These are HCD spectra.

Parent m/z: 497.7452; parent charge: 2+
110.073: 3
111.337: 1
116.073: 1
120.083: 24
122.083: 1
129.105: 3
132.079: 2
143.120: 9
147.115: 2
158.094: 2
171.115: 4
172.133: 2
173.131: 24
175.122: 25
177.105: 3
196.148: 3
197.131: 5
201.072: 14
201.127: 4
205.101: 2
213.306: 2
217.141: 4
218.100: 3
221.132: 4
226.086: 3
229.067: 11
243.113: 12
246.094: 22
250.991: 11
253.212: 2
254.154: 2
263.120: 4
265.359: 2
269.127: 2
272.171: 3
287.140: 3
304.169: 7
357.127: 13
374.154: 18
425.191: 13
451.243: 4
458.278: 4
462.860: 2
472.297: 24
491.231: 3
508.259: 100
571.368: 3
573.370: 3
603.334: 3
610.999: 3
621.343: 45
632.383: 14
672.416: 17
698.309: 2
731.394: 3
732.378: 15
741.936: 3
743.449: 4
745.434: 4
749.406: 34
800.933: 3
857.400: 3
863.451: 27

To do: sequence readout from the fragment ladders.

The neutral mass calculated from the precursor m/z 497.7452 and charge 2+ is 993.476 Da.

Take water plus a proton (19.018) as the start and read the y series from the C-terminus:
y1 175.122: +156.104 = R
y2 304.169: +129.047 = E
y4 508.259: +204.090 = a gap consistent with F + G
y5 621.343: +113.084 = L/I
y6 749.406: +128.063 = Q
y7 863.451: +114.045 = N
End of the y ladder to MH+: 131.03 = M

b ladder, starting at 1.007 for a proton, read from the N-terminus:
b2 246.094: +245.087 = a gap consistent with M + N
b3 374.154: +128.060 = Q

The steps fix MNQL<gap 204.090>ER, where a mass stands for residues that they leave open. Any L could be I.

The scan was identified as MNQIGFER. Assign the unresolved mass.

GF accounts for the 204.090 gap (calc. 204.090).
Its calculated mass is 993.470 Da, and the precursor gives 993.476.

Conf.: 99%
Identified fragments: 508.259 -> y4 | 621.343 -> y5 | 749.406 -> y6 | 863.451 -> y7 | 175.122 -> y1 | 120.083 -> F immonium | 246.094 -> b2 | 374.154 -> b3 | 732.378 -> y6-NH3 | 357.127 -> b3-NH3 | 243.113 -> internal NQ | 229.067 -> b2-NH3 | 143.120 -> internal IG-CO | 304.169 -> y2 | 171.115 -> internal IG | 287.140 -> y2-NH3 | 731.394 -> y6-H2O | 177.105 -> internal GF-CO | 218.100 -> a2 | 491.231 -> y4-NH3 | 603.334 -> y5-H2O | 205.101 -> internal GF | 158.094 -> y1-NH3